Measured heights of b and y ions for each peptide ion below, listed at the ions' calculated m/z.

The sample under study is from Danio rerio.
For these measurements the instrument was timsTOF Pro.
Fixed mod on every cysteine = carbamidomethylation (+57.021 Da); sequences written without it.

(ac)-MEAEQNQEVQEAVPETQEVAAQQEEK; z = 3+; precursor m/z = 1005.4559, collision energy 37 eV
276.155 176 y2
303.101 317 b2
374.138 169 b3
405.198 70 y3
503.181 401 b4
533.257 345 y4
580.283 246 y10++
631.239 77 b5
661.315 345 y5
732.352 302 y6
743.855 999 y13++
745.282 542 b6
793.389 394 y14++
803.389 359 y7
828.907 267 y15++
873.341 239 b7
893.429 169 y16++
902.458 281 y8
957.458 232 y17++
1002.383 225 b8
1006.992 338 y18++
1031.500 127 y9
1101.452 204 b9
1159.559 70 y10
1192.564 155 y21++
1229.510 134 b10
1256.594 204 y22++
1356.633 267 y24++
1429.590 63 b12
1486.702 127 y13
1528.658 70 b13

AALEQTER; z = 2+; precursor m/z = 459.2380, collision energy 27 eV
256.166 130 b3
304.162 127 y2
385.208 65 b4
405.209 519 y3
533.268 876 y4
662.310 999 y5
743.357 31 b7
775.394 477 y6
846.432 240 y7

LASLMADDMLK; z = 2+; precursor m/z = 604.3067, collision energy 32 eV
185.128 410 b2
260.197 370 y2
272.160 199 b3
385.245 483 b4
391.237 490 y3
506.264 522 y4
516.285 351 b5
621.291 542 y5
692.328 602 y6
817.376 146 b8
823.369 999 y7
936.453 304 y8
948.417 291 b9
1023.485 443 y9
1094.522 126 y10

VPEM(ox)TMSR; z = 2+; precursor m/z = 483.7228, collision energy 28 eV
262.151 208 y2
326.171 125 b3
393.191 231 y3
494.239 620 y4
574.254 163 b5
641.275 999 y5
770.317 942 y6
867.370 647 y7

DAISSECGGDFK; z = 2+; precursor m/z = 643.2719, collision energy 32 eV
300.155 546 b3
387.187 609 b4
409.208 734 y3
466.230 359 y4
474.219 406 b5
523.251 578 y5
603.262 281 b6
683.282 999 y6
812.324 375 y7
899.356 609 y8
986.388 390 y9
1099.472 219 y10

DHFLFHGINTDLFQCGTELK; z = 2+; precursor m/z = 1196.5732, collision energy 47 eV
253.093 448 b2
389.239 672 y3
400.162 982 b3
490.287 896 y4
513.246 999 b4
547.309 620 y5
660.314 689 b5
707.339 344 y6
797.373 844 b6
835.398 810 y7
967.478 723 b8
982.466 155 y8
1095.550 362 y9
1410.680 190 b12
1595.773 723 y14

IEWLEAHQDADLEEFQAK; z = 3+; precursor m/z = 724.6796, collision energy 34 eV
346.208 999 y3
429.213 571 b3
493.277 488 y4
542.297 119 b4
622.320 119 y5
715.831 440 y12++
751.350 690 y13++
751.362 321 y6
775.860 725 b13++
815.871 856 y14++
864.446 333 y7
872.413 464 y15++
879.436 440 b7
965.453 488 y16++
979.473 738 y8
1013.463 107 b17++
1029.974 274 y17++
1308.585 131 b11